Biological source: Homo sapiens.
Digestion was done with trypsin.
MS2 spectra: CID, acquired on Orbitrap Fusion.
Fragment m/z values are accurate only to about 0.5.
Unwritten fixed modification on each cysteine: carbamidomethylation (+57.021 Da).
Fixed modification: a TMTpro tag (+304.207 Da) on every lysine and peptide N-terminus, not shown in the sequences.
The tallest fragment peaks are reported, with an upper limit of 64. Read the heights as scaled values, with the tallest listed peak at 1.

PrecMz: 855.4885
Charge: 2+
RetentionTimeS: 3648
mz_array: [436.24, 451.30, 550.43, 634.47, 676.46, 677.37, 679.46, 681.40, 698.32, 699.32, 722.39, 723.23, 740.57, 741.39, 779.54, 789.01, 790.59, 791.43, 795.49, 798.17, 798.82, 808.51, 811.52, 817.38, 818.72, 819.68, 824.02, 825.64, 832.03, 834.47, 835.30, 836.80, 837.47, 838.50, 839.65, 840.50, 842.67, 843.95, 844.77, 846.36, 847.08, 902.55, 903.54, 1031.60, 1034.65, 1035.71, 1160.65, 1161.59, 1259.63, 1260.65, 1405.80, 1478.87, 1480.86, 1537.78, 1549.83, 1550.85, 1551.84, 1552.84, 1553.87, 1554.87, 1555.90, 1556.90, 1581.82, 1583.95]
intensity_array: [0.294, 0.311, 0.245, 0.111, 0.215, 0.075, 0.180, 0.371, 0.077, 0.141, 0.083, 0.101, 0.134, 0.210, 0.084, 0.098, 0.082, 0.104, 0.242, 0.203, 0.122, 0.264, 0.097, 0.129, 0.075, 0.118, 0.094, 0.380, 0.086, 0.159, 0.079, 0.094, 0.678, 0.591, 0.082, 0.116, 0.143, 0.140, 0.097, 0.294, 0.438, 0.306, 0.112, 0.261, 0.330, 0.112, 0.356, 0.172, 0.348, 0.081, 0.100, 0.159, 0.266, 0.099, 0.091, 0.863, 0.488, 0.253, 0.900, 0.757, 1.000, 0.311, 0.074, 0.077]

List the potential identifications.
SQRPEEEVK - 0.99

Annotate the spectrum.
451.30 y1
550.43 y2
676.46 b3
677.37 b3 M+1
679.46 y3
808.51 y4
846.36 precursor-H2O++
902.55 b5
903.54 b5 M+1
1031.60 b6
1034.65 y6
1035.71 y6 M+1
1160.65 b7
1161.59 b7 M+1
1259.63 b8
1260.65 b8 M+1

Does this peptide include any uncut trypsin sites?
Missed cleavages: none.

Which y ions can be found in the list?
y1, y2, y3, y4 and y6.